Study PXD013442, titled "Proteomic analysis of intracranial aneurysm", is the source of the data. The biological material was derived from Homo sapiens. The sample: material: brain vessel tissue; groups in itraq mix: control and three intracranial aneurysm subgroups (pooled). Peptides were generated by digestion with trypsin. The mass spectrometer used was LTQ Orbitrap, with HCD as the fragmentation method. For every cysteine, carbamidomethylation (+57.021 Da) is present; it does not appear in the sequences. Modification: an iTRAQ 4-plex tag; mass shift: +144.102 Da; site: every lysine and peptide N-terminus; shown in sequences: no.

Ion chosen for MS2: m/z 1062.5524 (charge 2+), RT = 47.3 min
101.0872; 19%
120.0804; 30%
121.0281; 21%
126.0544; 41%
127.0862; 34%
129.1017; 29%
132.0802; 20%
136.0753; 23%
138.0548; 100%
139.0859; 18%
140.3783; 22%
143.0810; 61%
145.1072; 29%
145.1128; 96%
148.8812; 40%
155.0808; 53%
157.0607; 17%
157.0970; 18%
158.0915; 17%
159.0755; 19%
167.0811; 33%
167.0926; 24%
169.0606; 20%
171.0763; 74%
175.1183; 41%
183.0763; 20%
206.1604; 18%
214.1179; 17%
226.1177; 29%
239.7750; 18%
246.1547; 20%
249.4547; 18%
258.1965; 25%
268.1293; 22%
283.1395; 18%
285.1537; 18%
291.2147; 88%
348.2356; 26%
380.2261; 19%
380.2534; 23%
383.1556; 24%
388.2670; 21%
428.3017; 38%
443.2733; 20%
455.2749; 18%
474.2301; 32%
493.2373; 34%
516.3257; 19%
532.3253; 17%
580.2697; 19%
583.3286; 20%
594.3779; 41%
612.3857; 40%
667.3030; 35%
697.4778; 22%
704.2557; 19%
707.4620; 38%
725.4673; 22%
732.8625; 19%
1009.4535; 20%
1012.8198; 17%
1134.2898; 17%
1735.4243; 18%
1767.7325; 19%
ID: LLGPSLTSTTPASSSSGSSSR
P(correct): 0.90
Modified residues: only the fixed ones; Molecular formula: C84[13C]3H150N25[15N]O35; Calculated mass: 2123.0828 Da; Precursor error: +3.5 ppm; Cleavages seen: 9 of 20; Observed mass: 2123.090 Da; Stretches of unproven order: L2-G3, P4-S5, T7-T10, P11-S14, G17-S20
Fragment matches:
101.0872; 19% none
120.0804; 30% none
121.0281; 21% none
126.0544; 41% none
127.0862; 34% none
129.1017; 29% none
132.0802; 20% none
136.0753; 23% none
138.0548; 100% none
139.0859; 18% none
140.3783; 22% none
143.0810; 61% none
145.1072; 29% none
145.1128; 96% none
148.8812; 40% none
155.0808; 53% none
157.0607; 17% none
157.0970; 18% none
158.0915; 17% y1-NH3
159.0755; 19% none
167.0811; 33% none
167.0926; 24% none
169.0606; 20% none
171.0763; 74% none
175.1183; 41% y1
183.0763; 20% none
206.1604; 18% none
214.1179; 17% none
226.1177; 29% none
239.7750; 18% none
246.1547; 20% none
249.4547; 18% none
258.1965; 25% b1
268.1293; 22% none
283.1395; 18% none
285.1537; 18% none
291.2147; 88% none
348.2356; 26% none
380.2261; 19% none
380.2534; 23% none
383.1556; 24% none
388.2670; 21% none
428.3017; 38% b3
443.2733; 20% none
455.2749; 18% none
474.2301; 32% none
493.2373; 34% y5
516.3257; 19% none
532.3253; 17% none
580.2697; 19% y6
583.3286; 20% none
594.3779; 41% b5-H2O
612.3857; 40% b5
667.3030; 35% y7
697.4778; 22% a6
704.2557; 19% none
707.4620; 38% b6-H2O
725.4673; 22% b6
732.8625; 19% none
1009.4535; 20% y11
1012.8198; 17% none
1134.2898; 17% none
1735.4243; 18% none
1767.7325; 19% none